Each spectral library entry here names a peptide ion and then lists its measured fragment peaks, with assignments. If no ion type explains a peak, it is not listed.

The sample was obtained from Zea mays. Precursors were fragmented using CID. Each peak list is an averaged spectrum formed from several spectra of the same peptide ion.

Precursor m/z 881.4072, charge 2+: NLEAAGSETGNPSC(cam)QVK
m/z 718.344, Int. 999 (y6)
m/z 428.205, Int. 581 (b4)
m/z 499.242, Int. 506 (b5)
m/z 873.384, Int. 496 (b9)
m/z 990.456, Int. 428 (y9)
m/z 357.169, Int. 379 (b3)
m/z 772.342, Int. 340 (b8)
m/z 872.888, Int. 317 (parent-NH3++)
m/z 889.409, Int. 304 (y8)
m/z 1263.540, Int. 294 (y12)
m/z 1044.449, Int. 254 (b11)
m/z 539.233, Int. 243 (b6-NH3)
m/z 832.397, Int. 231 (y7)
m/z 767.824, Int. 224 (y15++)
m/z 872.389, Int. 218 (parent-H2O++)
m/z 930.403, Int. 200 (b10)
m/z 556.272, Int. 196 (b6)
m/z 1334.583, Int. 190 (y13)
m/z 814.392, Int. 172 (y7-H2O)
m/z 482.212, Int. 159 (b5-NH3)
m/z 621.299, Int. 158 (y5)
m/z 1119.496, Int. 156 (y10)
m/z 824.368, Int. 155 (y16++)
m/z 1335.603, Int. 155 (y13 M+1)
m/z 1045.439, Int. 154 (b11 M+1)
m/z 643.296, Int. 150 (b7)
m/z 754.323, Int. 141 (b8-H2O)
m/z 534.266, Int. 135 (y4)
m/z 626.277, Int. 134 (b7-NH3)
m/z 1206.525, Int. 133 (y11)
m/z 1027.423, Int. 123 (b11-NH3)
m/z 703.316, Int. 118 (y14++)
m/z 856.363, Int. 111 (b9-NH3)
m/z 913.390, Int. 106 (b10-NH3)
m/z 973.432, Int. 90 (y9-NH3)
m/z 1405.609, Int. 73 (y14)
Est. probability: 0.99

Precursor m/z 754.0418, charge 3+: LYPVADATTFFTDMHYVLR
m/z 661.983, Int. 999 (y17+++)
m/z 992.471, Int. 414 (y17++)
m/z 894.413, Int. 390 (y15++)
m/z 858.894, Int. 136 (y14++)
m/z 1034.495, Int. 116 (y8)
m/z 249.156, Int. 107 (a2)
m/z 943.945, Int. 99 (y16++)
m/z 716.337, Int. 97 (y18+++)
m/z 766.367, Int. 89 (y12++ M+1)
m/z 765.862, Int. 85 (y12++)
m/z 550.325, Int. 84 (y4)
m/z 801.382, Int. 83 (y13++)
m/z 1181.561, Int. 78 (y9)
m/z 687.385, Int. 77 (y5)
m/z 383.186, Int. 75 (int. PVAD)
m/z 818.424, Int. 75 (y6)
m/z 933.447, Int. 74 (y7)
m/z 715.342, Int. 72 (y11++)
m/z 454.223, Int. 67 (int. PVADA)
m/z 277.149, Int. 62 (b2)
m/z 664.815, Int. 55 (y10++)
m/z 555.269, Int. 52 (int. PVADAT)
m/z 591.282, Int. 48 (y9++)
m/z 1328.626, Int. 43 (y10)
Est. probability: 0.99

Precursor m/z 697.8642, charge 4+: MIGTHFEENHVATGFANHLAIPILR
m/z 682.451, Int. 999 (y6)
m/z 747.423, Int. 525 (y14++)
m/z 795.533, Int. 482 (y7)
m/z 498.332, Int. 455 (y4)
m/z 598.752, Int. 325 (b10++)
m/z 611.416, Int. 269 (y5)
m/z 848.764, Int. 254 (y23+++)
m/z 928.910, Int. 221 (b17++)
m/z 1059.443, Int. 203 (b9)
m/z 648.286, Int. 176 (b11++)
m/z 693.851, Int. 168 (parent-NH3++++ M+1)
m/z 796.956, Int. 156 (y15++)
m/z 711.905, Int. 154 (y13++)
m/z 693.600, Int. 152 (parent-NH3++++)
m/z 217.133, Int. 139 (a2)
m/z 665.295, Int. 133 (b18+++)
m/z 726.668, Int. 126 (b20+++)
m/z 871.888, Int. 112 (b16++)
m/z 661.383, Int. 111 (y12++)
m/z 750.386, Int. 111 (y20+++)
m/z 702.989, Int. 108 (b19+++)
m/z 637.075, Int. 106 (y23++++ M+1)
m/z 636.825, Int. 104 (y23++++)
m/z 738.914, Int. 102 (y14-NH3++)
m/z 684.307, Int. 98 (b12++ M+1)
m/z 683.804, Int. 92 (b12++)
m/z 932.591, Int. 86 (y8)
m/z 886.458, Int. 73 (y24+++)
Est. probability: 0.99

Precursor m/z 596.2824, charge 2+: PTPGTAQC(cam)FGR
m/z 497.224, Int. 999 (y9++)
m/z 993.444, Int. 553 (y9)
m/z 896.390, Int. 250 (y8)
m/z 547.748, Int. 171 (y10++)
m/z 738.323, Int. 157 (y6)
m/z 839.370, Int. 138 (y7)
m/z 667.288, Int. 138 (y5)
m/z 488.219, Int. 123 (y9-H2O++)
m/z 539.232, Int. 96 (y4)
m/z 1094.492, Int. 60 (y10)
m/z 587.265, Int. 37 (parent-H2O++)
m/z 538.741, Int. 30 (y10-H2O++)
m/z 379.203, Int. 24 (y3)
m/z 976.418, Int. 23 (y9-NH3)
m/z 821.357, Int. 21 (y7-H2O)
m/z 455.221, Int. 20 (int. PGTAQ)
m/z 879.367, Int. 18 (y8-NH3)
m/z 650.258, Int. 17 (y5-NH3)
m/z 878.383, Int. 16 (y8-H2O)
m/z 327.160, Int. 15 (int. PGTA)
m/z 975.433, Int. 14 (y9-H2O)
Est. probability: 0.99

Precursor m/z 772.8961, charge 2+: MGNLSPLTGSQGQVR
m/z 1042.549, Int. 999 (y10)
m/z 503.219, Int. 548 (b5)
m/z 1129.576, Int. 352 (y11)
m/z 832.416, Int. 347 (y8)
m/z 303.107, Int. 234 (b3)
m/z 731.367, Int. 206 (y7)
m/z 713.355, Int. 183 (b7)
m/z 486.190, Int. 173 (b5-NH3)
m/z 565.294, Int. 164 (y11++)
m/z 388.192, Int. 162 (a4)
m/z 521.778, Int. 148 (y10++)
m/z 416.188, Int. 127 (b4)
m/z 485.212, Int. 120 (b5-H2O)
m/z 945.501, Int. 107 (y9)
m/z 475.227, Int. 104 (a5)
m/z 674.347, Int. 99 (y6)
m/z 487.200, Int. 79 (b5-NH3 M+1)
m/z 814.398, Int. 66 (b8)
m/z 707.359, Int. 63 (y14++)
m/z 796.387, Int. 56 (b8-H2O)
m/z 714.371, Int. 50 (b7 M+1)
m/z 587.316, Int. 43 (y5)
Est. probability: 0.99